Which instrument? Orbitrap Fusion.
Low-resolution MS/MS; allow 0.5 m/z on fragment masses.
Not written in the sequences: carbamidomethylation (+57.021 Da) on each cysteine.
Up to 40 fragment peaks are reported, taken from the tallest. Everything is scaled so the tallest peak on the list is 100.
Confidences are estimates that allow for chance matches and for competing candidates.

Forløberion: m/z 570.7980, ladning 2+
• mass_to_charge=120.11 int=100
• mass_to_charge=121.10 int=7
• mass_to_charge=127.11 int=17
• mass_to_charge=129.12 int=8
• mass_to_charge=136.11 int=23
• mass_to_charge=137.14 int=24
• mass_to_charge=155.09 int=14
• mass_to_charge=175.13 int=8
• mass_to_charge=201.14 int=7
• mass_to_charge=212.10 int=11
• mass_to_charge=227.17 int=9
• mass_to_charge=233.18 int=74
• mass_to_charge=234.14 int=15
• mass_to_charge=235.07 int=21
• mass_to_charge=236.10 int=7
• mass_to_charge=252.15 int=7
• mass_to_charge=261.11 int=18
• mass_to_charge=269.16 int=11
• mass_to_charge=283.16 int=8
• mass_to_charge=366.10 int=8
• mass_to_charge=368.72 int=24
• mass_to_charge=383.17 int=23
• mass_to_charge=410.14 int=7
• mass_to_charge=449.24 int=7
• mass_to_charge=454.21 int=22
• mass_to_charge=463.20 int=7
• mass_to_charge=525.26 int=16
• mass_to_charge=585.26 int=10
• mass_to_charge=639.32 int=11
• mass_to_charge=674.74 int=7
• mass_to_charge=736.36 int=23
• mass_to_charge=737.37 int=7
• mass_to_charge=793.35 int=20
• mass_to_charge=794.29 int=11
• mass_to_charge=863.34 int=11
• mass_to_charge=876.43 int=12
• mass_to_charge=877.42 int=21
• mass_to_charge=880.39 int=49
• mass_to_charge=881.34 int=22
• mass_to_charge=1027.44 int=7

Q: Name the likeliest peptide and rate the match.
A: LFSGPNAANNK[+8.0142] [99%]

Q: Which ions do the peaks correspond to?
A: {"immonium F": 120.11, "y1-H2O": 137.14, "y1": 155.09, "a2": 233.18, "y2-NH3": 252.15, "b2": 261.11, "y2": 269.16, "y3-NH3": 366.10, "y7++": 368.72, "y3": 383.17, "y4": 454.21, "y5": 525.26, "y6": 639.32, "y7": 736.36, "y7 isotope": 737.37, "y8": 793.35, "y8 isotope": 794.29, "y9-NH3": 863.34, "y9": 880.39, "y9 isotope": 881.34, "y10": 1027.44}

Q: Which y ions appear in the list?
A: y1, y2, y3, y4, y5, y6, y7, y8, y9 and y10.